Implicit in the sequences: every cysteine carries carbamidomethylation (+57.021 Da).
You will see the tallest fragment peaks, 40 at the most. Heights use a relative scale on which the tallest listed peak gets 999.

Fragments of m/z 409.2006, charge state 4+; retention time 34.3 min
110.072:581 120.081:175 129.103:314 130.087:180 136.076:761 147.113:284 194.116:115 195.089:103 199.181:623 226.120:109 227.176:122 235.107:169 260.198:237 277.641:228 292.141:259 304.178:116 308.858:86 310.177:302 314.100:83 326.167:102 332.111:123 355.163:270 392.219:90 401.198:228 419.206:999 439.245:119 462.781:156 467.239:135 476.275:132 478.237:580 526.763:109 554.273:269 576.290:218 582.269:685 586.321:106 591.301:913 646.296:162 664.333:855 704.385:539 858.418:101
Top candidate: DFRYPPGHPQEYK (secure)
PTMs: none; Formula: C76H104N20O21; Backbone bonds with an ion: 8 of 12; Observed mass: 1632.773 Da; Stretches of unproven order: D1-R3, P9-E11
Peak annotations:
419.206	b_3
664.333	y_5
136.076	Y immonium
582.269	b_4
110.072	H immonium
478.237	y_8 2+
129.103	y_1-H2O
310.177	y_2
147.113	y_1
355.163	PQE internal
554.273	a_4
292.141	PGH internal
401.198	y_6 2+
130.087	y_1-NH3
120.081	F immonium
235.107	a_2
646.296	PGHPQE internal
467.239	FRY internal
304.178	FR internal
226.120	PQ internal
526.763	y_9 2+
195.089	GH internal
858.418	y_7

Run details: The sample was taken from Homo sapiens. Digestion was done with trypsin. The peptide ions were fragmented by HCD.